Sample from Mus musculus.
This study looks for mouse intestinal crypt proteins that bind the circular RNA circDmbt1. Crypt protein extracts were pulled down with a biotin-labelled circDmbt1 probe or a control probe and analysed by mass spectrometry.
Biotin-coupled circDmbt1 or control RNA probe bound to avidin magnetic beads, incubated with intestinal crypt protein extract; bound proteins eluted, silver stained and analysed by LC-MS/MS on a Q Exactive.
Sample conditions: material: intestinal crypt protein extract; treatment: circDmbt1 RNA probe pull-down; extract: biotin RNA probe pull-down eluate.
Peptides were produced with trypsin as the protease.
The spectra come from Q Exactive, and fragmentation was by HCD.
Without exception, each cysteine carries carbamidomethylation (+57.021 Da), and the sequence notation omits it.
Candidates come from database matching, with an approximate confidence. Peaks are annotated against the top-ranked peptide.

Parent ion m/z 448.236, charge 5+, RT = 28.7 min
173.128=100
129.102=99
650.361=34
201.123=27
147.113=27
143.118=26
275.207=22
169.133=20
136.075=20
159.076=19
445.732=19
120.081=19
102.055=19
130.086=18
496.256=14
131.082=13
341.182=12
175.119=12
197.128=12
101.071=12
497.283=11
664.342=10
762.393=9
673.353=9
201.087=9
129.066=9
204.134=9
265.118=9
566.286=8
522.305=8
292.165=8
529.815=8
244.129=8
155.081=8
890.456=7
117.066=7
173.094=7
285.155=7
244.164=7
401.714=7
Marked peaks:
147.11,y1
275.21,y2
762.39,y6
890.46,y8
445.73,y8 2+
496.26,y9 2+
673.35,y13 2+
201.12,b2
129.10,y1-H2O
130.09,y1-NH3
566.29,y11-H2O 2+
664.34,y13-H2O 2+
341.18,b4-H2O
173.13,a2
101.07,internal GA-CO
129.07,internal GA
131.08,internal TG-CO
155.08,internal AT-H2O
159.08,internal TG
169.13,internal PV-CO
173.09,internal AT
197.13,internal PV
201.09,internal AE
244.13,internal DK
292.17,internal YK
102.06,imm(E)
136.08,imm(Y)
Top candidate: SLTGIEYKPVSATGAEDKDKK
Match probability: 90%
Share of listed intensity explained: 77% | Bond coverage: 7 of 20 | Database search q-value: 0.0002 | Source protein: Bifunctional glutamate/proline--tRNA ligase (Eprs1, Q8CGC7) | Neutral mass: 2236.144 Da